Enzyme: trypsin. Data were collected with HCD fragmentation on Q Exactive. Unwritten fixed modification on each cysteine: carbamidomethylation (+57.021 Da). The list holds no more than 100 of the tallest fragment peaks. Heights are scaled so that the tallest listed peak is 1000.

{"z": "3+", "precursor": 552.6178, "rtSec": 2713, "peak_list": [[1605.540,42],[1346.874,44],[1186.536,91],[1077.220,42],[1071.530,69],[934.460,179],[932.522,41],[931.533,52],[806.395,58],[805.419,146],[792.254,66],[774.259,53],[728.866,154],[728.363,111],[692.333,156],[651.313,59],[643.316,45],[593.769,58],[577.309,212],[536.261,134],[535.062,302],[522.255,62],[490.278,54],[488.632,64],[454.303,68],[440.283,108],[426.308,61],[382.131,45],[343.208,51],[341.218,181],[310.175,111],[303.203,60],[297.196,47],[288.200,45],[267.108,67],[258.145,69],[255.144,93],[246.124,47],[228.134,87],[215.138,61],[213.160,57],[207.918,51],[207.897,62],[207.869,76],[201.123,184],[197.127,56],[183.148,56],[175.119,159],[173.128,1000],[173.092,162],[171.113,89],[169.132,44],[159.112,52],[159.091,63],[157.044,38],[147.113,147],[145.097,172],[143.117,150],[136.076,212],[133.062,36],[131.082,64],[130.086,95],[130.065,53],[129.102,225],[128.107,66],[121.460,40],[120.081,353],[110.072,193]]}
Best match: SLGIVDHEIDSFAPR (prob. 0.99)
Elemental formula: C73H114N20O24
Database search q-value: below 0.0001
Observed mass: 1654.832 Da
Stretches of unproven order: S1-L2, A13-P14
Peak assignments:
* 110.07 = Imm-H
* 120.08 = Imm-F
* 143.12 = int. LG-CO
* 171.11 = int. LG
* 173.13 = a2
* 175.12 = y1
* 201.12 = b2
* 213.16 = int. IV
* 255.14 = y2-NH3
* 258.15 = b3
* 267.11 = int. HE
* 343.21 = y3
* 490.28 = y4
* 536.26 = y9^2
* 577.31 = y5
* 593.77 = y10^2
* 643.32 = y11^2
* 692.33 = y6
* 728.36 = y13^2
* 728.87 = y13^2 13C
* 805.42 = y7
* 934.46 = y8
* 1071.53 = y9
* 1186.54 = y10